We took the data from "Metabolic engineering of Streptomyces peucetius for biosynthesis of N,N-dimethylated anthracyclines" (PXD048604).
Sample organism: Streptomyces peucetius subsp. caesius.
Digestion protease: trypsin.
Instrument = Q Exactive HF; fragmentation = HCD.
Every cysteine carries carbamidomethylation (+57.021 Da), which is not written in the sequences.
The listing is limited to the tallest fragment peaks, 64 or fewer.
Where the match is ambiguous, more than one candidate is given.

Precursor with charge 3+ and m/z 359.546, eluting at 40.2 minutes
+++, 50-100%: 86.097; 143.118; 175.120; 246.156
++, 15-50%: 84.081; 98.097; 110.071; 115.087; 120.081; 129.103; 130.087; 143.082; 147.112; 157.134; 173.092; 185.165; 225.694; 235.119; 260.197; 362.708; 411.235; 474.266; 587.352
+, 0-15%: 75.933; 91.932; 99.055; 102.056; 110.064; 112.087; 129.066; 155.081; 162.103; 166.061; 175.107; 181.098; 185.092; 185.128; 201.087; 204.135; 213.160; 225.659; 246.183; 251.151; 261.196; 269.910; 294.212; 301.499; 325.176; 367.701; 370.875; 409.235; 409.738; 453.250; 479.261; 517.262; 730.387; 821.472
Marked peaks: 175.120: y1 +R | 246.156: y2 +A | 181.098: y3²⁺ +D | 474.266: y4 +L | 587.352: y5 +L | 362.708: y6²⁺ +H | 821.472: y7 +P | 411.235: y7²⁺ | 143.082: b2 +AA | 115.087: a2 | 157.134: internal AL-CO | 185.128: internal AL | 235.119: internal PH | 251.151: internal HL | 479.261: internal HLLD | 86.097: L/I immonium | 110.071: H immonium | 112.087: R-NH3 immonium
Proposed peptide: AALPHLLDAR, 99%
Modified residues: none | Molecular formula: C48H81N15O13 | Matched intensity: 50% | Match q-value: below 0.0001 | Order not fixed by the main ion series: none